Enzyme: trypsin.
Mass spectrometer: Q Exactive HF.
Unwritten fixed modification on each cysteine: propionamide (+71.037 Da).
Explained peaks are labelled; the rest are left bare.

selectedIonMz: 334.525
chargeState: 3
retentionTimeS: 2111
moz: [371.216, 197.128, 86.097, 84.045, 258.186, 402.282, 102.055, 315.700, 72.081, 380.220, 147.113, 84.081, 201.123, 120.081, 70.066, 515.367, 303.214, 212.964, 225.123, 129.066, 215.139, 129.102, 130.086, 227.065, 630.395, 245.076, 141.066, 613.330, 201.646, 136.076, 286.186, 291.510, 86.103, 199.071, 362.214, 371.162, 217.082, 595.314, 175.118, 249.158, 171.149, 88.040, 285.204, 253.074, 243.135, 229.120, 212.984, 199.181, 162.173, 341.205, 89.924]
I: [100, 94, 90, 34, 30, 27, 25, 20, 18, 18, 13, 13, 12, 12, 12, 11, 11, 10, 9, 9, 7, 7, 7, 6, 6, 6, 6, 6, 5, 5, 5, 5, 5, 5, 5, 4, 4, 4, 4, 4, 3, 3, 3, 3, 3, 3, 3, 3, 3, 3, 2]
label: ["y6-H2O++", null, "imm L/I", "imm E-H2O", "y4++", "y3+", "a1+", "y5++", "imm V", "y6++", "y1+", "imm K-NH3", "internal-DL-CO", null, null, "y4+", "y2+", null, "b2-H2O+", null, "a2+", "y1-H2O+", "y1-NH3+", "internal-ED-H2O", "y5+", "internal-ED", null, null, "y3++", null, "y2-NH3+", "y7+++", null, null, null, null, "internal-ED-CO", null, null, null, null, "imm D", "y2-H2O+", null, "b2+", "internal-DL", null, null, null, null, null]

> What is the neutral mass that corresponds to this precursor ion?
1000.553 Da, the result of (m/z minus 1.00728) times 3.

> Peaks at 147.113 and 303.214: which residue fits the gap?
The distance between the peaks is 156.101, which fits the residue mass of arginine (R), 156.101.

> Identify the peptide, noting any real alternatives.
ELEDLVRK (high, 99%)